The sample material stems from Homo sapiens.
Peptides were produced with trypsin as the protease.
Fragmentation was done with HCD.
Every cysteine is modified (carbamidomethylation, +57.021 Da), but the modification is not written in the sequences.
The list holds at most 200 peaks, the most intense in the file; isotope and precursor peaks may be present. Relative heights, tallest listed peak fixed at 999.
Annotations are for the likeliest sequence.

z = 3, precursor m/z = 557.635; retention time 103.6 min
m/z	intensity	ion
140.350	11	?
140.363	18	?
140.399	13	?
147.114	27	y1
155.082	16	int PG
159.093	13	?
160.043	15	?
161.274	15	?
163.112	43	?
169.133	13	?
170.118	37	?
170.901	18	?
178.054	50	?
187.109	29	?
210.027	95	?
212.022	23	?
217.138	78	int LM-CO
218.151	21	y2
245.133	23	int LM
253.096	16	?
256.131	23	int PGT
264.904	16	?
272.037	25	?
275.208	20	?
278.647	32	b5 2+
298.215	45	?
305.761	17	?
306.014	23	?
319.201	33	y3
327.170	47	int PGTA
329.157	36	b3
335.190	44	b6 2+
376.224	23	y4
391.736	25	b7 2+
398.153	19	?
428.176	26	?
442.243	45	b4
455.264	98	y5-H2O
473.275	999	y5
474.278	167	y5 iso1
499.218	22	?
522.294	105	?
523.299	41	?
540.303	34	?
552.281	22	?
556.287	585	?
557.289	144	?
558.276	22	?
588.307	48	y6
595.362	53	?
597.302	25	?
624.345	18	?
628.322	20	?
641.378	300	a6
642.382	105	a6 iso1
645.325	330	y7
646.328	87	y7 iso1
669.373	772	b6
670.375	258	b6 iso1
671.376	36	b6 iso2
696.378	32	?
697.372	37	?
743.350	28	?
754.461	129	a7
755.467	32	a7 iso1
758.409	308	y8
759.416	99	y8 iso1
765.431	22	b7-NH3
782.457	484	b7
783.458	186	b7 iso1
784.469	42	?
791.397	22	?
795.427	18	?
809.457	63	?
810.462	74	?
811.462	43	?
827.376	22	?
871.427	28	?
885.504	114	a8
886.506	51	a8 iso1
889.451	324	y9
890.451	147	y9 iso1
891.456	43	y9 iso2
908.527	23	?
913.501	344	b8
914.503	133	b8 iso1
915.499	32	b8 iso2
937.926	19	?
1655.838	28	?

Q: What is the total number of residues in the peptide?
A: Residues: 16.

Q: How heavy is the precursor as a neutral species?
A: 1669.883 Da, obtained as 3 × (m/z − 1.00728).

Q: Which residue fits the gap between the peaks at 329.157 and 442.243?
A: Observed 113.086, residue mass 113.084, matched to leucine or isoleucine (L/I).

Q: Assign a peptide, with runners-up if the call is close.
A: RGDINLLMLGDPGTAK
Probability: 99%
Not ruled out: none

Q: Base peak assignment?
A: It is y5 at m/z 473.275: the last 5 residues (PGTAK), charge 1+.

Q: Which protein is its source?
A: DNA replication licensing factor MCM5 (MCM5, P33992), residues 372 to 387.